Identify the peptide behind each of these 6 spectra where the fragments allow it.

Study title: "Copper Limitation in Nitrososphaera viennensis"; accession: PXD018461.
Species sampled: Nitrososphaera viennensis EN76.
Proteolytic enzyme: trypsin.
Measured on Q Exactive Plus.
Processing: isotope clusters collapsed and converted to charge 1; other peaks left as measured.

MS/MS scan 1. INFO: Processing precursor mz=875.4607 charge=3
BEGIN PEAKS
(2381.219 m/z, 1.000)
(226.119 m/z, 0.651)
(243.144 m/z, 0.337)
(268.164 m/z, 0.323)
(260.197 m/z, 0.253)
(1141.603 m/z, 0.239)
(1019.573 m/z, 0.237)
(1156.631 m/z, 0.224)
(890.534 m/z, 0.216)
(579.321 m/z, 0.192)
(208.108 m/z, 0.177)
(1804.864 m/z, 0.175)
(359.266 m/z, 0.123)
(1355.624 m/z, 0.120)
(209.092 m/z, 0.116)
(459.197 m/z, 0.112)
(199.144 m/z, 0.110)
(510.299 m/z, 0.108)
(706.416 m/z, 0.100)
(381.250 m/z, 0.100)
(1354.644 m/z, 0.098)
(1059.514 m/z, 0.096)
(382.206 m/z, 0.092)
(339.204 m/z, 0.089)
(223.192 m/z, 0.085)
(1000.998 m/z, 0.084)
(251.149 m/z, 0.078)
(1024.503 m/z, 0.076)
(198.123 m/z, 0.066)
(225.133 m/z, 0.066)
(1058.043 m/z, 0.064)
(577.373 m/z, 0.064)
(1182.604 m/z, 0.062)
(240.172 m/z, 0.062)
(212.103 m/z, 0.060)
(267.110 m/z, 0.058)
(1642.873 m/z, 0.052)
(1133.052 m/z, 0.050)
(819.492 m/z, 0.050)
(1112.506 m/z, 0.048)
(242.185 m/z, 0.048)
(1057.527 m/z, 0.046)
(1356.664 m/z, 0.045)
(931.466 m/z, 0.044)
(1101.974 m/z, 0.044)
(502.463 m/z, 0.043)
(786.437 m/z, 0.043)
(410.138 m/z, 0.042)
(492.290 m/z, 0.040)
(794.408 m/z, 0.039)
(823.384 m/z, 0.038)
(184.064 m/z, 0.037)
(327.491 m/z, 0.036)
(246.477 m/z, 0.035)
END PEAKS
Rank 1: KNPGLIETEGAEDIHEALEAFVIK at M+1 (firm)
Molecular formula: C117H187N29O39
Bonds covered: 13 of 23
Species: Nitrososphaera viennensis
Observed mass: 2623.360 Da (M+1 peak)
Residues whose order the peaks leave open: K1-N2, P3-L5, E7-D13, I23-K24
Fragment assignments: 212.103 internal NP | 225.133 b2-H2O | 226.119 b2-NH3 | 242.185 y2-H2O | 243.144 b2 | 251.149 internal IH | 260.197 y2 | 267.110 internal HE | 268.164 internal PGL | 359.266 y3 | 381.250 internal PGLI | 382.206 internal NPGL | 492.290 b5-H2O | 510.299 b5 | 577.373 y5 | 706.416 y6 | 794.408 y22+++ | 819.492 y7 | 890.534 y8 | 1000.998 y18++ | 1019.573 y9 | 1057.527 y19++ | 1059.514 b20++ | 1133.052 b21++ | 1156.631 y10 | 1182.604 b22++ | 1354.644 b13 | 1804.864 b17 | 2381.219 y22

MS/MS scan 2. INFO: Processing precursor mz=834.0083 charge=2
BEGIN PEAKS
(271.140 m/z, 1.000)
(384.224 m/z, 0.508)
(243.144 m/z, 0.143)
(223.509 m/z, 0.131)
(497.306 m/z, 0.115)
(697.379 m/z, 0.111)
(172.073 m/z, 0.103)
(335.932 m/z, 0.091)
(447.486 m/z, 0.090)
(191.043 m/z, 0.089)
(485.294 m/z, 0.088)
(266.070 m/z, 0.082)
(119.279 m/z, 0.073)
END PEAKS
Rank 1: (carb)-GAVLLAELLKDKQIL (tentative)
Observed mass: 1666.002 Da
Fragment assignments: 172.073 b2 | 243.144 a3 | 271.140 b3 | 384.224 b4 | 497.306 b5 | 697.379 b7

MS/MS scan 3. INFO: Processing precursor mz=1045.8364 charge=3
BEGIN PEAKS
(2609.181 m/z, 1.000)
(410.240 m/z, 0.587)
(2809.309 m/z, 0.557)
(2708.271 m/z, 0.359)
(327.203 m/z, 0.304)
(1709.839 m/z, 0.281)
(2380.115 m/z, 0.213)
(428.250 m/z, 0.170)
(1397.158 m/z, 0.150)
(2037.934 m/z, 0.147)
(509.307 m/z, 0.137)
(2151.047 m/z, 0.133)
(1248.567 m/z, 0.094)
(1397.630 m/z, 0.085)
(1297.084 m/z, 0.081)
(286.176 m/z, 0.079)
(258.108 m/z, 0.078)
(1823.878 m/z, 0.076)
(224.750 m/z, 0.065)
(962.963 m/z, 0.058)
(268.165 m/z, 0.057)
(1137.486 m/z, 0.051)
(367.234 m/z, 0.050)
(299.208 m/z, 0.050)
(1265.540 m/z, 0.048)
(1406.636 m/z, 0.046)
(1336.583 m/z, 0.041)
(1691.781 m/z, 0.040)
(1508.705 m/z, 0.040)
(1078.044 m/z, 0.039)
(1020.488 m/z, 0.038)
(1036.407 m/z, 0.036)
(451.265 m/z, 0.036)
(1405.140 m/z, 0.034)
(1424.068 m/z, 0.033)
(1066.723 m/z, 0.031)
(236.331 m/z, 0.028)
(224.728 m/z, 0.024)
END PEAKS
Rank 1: (carb)-VAITVNDNDLNTNPQGTDRTTSGQEYIR (tentative)
Observed mass: 3134.487 Da
Fragment assignments: 258.108 internal QE | 268.165 internal AIT-H2O | 286.176 internal AIT | 299.208 a3 | 327.203 b3 | 410.240 b4-H2O | 428.250 b4 | 451.265 y3 | 509.307 b5-H2O | 1405.140 y25++ | 1691.781 b16-H2O | 1709.839 b16 | 2037.934 y18 | 2151.047 y19 | 2380.115 y21 | 2609.181 y23 | 2708.271 y24 | 2809.309 y25

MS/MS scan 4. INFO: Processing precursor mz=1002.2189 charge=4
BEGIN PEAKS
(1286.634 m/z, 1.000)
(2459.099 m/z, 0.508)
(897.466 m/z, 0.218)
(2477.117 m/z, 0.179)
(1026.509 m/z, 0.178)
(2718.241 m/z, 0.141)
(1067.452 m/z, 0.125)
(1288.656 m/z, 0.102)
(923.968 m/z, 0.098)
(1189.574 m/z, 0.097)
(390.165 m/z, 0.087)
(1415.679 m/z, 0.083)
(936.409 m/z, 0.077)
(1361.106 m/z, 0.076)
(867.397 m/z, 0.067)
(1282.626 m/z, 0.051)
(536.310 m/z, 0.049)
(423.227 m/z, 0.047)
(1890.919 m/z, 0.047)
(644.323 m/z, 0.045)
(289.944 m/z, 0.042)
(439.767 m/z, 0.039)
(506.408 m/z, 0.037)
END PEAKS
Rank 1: TGNSGEHALSMPLAESLHYSSGYSIEPYEFVDIFEK at M+1 (good)
Molecular formula: C180H262N42O60S
Bonds covered: 9 of 35
Species: Nitrososphaera viennensis
Observed mass: 4004.846 Da (M+1 peak)
Residues whose order the peaks leave open: T1-L9, S10-S24, F30-D32, F34-K36
Fragment assignments: 390.165 internal EPY | 423.227 y3 | 536.310 y4 | 867.397 b9 | 897.466 y7 | 936.409 b10-H2O | 1026.509 y8 | 1067.452 b11-H2O | 1189.574 y9 | 1286.634 y10 | 1415.679 y11 | 2459.099 b24-H2O | 2477.117 b24

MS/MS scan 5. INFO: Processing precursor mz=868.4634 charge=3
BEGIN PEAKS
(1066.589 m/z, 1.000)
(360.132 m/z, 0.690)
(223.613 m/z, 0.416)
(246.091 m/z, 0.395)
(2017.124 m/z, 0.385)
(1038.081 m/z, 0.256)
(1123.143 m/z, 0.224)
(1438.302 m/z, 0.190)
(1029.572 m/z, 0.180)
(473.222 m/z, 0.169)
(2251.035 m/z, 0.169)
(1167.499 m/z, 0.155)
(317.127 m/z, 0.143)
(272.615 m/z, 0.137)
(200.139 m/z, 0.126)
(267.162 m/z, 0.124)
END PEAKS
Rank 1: (carb)-MANLGGPELFLAGIGRLDADRFVK (tentative)
Observed mass: 2602.368 Da
Fragment assignments: 246.091 b2 | 360.132 b3 | 473.222 b4 | 2017.124 y18

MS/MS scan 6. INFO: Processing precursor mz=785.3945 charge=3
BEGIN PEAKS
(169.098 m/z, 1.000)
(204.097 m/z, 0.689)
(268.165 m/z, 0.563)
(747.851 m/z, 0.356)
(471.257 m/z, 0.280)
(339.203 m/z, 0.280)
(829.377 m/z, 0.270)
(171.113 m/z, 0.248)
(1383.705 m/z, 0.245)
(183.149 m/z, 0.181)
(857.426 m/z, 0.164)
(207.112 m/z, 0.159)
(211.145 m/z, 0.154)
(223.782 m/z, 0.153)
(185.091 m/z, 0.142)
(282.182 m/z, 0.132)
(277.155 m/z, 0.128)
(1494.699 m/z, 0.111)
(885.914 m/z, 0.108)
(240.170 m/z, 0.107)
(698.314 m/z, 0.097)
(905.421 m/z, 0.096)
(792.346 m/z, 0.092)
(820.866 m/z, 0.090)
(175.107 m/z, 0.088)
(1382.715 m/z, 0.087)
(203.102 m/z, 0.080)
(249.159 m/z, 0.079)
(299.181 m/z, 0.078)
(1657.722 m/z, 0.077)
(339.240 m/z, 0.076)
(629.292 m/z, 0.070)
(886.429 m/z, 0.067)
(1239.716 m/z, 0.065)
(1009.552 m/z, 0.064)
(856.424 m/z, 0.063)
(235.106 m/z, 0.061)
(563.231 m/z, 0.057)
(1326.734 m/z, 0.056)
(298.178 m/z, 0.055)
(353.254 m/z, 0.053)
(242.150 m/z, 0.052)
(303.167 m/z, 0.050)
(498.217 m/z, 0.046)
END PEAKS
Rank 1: FSGGMTTALKDGDNVYILPAVAGG (good)
Molecular formula: C104H164N26O34S
Bonds covered: 8 of 23
Species: Nitrososphaera viennensis
Observed mass: 2353.162 Da
Residues whose order the peaks leave open: F1-S2, G3-N14, P19-A20, A22-G24
Fragment assignments: 204.097 y3 | 207.112 a2 | 235.106 b2 | 242.150 internal AVA | 268.165 internal PAV | 282.182 internal LPA | 303.167 y4 | 339.203 internal PAVA | 471.257 y6 | 563.231 b6-H2O | 698.314 b14++ | 747.851 b15++ | 820.866 b16-NH3++ | 829.377 b16++ | 885.914 b17++ | 1494.699 b15 | 1657.722 b16